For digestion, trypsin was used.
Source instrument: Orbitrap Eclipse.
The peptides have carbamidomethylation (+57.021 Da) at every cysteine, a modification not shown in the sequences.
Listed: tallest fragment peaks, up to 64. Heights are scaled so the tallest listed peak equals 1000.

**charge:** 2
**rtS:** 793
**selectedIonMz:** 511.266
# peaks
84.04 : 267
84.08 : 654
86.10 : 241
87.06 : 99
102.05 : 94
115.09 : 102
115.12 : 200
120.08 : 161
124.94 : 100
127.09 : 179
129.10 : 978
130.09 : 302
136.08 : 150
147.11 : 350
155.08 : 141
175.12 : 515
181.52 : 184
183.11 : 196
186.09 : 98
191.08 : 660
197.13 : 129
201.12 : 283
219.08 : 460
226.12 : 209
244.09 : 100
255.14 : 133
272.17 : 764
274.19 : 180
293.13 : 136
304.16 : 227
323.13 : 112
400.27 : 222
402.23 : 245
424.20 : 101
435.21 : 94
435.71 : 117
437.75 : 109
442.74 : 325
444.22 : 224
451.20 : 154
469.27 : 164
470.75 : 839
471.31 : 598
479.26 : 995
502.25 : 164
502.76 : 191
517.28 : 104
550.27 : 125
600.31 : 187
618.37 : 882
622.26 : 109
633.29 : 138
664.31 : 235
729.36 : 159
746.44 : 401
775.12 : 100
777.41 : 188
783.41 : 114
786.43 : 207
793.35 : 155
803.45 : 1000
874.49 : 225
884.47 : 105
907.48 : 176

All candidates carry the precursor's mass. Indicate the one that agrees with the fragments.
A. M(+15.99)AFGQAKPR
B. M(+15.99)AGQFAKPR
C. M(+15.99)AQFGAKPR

B
The counts of b and y ions that match are 10 for A, 12 for B and 10 for C.

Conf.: 0.99
Peak identities: 84.04 [imm. Q-17] | 84.08 [imm. K-17] | 120.08 [imm. F] | 155.08 [b_2-64] | 175.12 [y_1] | 191.08 [a_2] | 219.08 [b_2] | 255.14 [y_2-17] | 272.17 [y_2] | 400.27 [y_3] | 402.23 [y_7^2] | 437.75 [y_8^2] | 471.31 [y_4] | 479.26 [prec-64^2] | 502.76 [prec-17^2] | 618.37 [y_5] | 622.26 [b_6] | 746.44 [y_6] | 786.43 [y_7-17] | 803.45 [y_7] | 874.49 [y_8]